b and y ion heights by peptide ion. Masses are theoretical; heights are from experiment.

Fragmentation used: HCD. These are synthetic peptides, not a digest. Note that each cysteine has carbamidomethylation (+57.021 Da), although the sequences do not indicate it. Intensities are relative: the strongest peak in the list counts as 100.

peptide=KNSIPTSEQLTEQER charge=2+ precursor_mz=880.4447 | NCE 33
```
175.119;4 [y1]
243.145;8 [b2]
330.177;3 [b3]
432.220;3 [y3]
443.261;8 [b4]
561.263;1 [y4]
659.318;5 [y11++]
662.310;2 [y5]
715.860;1 [y12++]
775.394;3 [y6]
903.453;4 [y7]
1032.496;2 [y8]
1119.528;4 [y9]
1220.575;4 [y10]
1317.628;100 [y11]
1430.712;2 [y12]
1517.744;7 [y13]
1631.787;3 [y14]
```

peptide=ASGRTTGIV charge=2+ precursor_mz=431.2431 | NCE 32
```
118.086;46 [y1]
159.076;5 [b2]
231.170;4 [y2]
316.162;1 [b7++]
372.199;4 [b4]
473.247;3 [b5]
574.294;4 [b6]
631.316;100 [b7]
703.410;16 [y7]
744.400;52 [b8]
790.442;11 [y8]
```

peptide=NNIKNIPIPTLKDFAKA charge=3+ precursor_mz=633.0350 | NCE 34
```
218.150;12 [y2]
229.093;35 [b2]
289.187;3 [y3]
340.192;3 [y6++]
342.177;20 [b3]
349.203;5 [b6++]
397.730;17 [b7++]
436.255;8 [y4]
447.258;2 [y8++]
470.272;6 [b4]
495.785;51 [y9++]
551.282;12 [y5]
584.315;29 [b5]
600.853;4 [y11++]
679.377;16 [y6]
697.399;100 [b6]
731.425;4 [b13++]
778.464;3 [y14++]
792.461;13 [y7]
794.452;10 [b7]
893.509;14 [y8]
907.536;16 [b8]
990.562;91 [y9]
1103.646;2 [y10]
1200.699;7 [y11]
```

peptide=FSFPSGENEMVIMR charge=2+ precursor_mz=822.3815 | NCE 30
```
175.119;5 [y1]
235.108;9 [b2]
306.159;6 [y2]
419.243;10 [y3]
518.312;5 [y4]
623.282;5 [b6]
631.797;100 [y11++]
649.352;9 [y5]
705.331;35 [y12++]
778.395;6 [y6]
892.438;12 [y7]
1021.481;5 [y8]
1078.502;19 [y9]
1165.534;27 [y10]
1262.587;61 [y11]
1409.655;3 [y12]
```

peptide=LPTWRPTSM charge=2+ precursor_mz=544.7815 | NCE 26
```
150.058;4 [y1]
211.144;9 [b2]
237.090;2 [y2]
312.192;2 [b3]
435.191;5 [y4]
439.713;4 [y7++]
488.239;100 [y8++]
591.292;6 [y5]
654.372;3 [b5]
777.371;12 [y6]
852.473;1 [b7]
878.419;32 [y7]
939.505;2 [b8]
975.472;15 [y8]
```

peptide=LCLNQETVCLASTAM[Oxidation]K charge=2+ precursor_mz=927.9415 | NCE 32
```
147.113;6 [y1]
274.122;100 [b2]
294.148;17 [y2]
365.185;14 [y3]
387.206;16 [b3]
466.233;16 [y4]
501.249;10 [b4]
553.265;33 [y5]
624.302;25 [y6]
629.308;10 [b5]
737.386;13 [y7]
758.350;4 [b6]
859.398;3 [b7]
897.417;45 [y8]
958.466;2 [b8]
996.485;15 [y9]
1097.533;33 [y10]
1226.576;23 [y11]
1354.634;11 [y12]
1468.677;16 [y13]
1581.761;6 [y14]
```